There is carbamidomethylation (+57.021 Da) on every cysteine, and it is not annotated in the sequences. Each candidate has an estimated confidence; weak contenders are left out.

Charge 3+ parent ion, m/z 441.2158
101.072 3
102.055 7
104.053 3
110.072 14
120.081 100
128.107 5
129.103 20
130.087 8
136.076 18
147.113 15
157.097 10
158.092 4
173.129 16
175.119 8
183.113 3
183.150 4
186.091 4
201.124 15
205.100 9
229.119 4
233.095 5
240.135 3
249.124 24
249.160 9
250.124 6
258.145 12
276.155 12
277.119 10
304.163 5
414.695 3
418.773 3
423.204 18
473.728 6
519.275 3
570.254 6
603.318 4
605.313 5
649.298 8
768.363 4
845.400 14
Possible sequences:
  FEVTPNDKDEK [0.99]
Formula: C57H88N14O22
Precursor error: +4.4 ppm
Share of listed intensity explained: 69%
Cleavages seen: 6 of 10
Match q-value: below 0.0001
From protein: Diacylglycerol kinase beta (Dgkb, Q6NS52)
Position in protein: 562-572
Taxon: Mus musculus
Stretches of unproven order: F1-E2, P5-D7, K8-D9
What each peak is: imm E (102.055) | imm F (120.081) | y1-H2O (129.103) | y1-NH3 (130.087) | y1 (147.113) | int VT-CO (173.129) | int VT-H2O (183.113) | int VT (201.124) | int EV (229.119) | a2 (249.124) | y2-H2O (258.145) | y2 (276.155) | b2 (277.119) | y7-NH3 2+ (414.695) | y7 2+ (423.204) | y8 2+ (473.728) | y4 (519.275) | int PNDKD (570.254) | y7 (845.400)

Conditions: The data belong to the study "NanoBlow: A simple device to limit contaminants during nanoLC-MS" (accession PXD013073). The sample derives from Mus musculus. The digestion used trypsin. Run on Q Exactive, fragmented with HCD.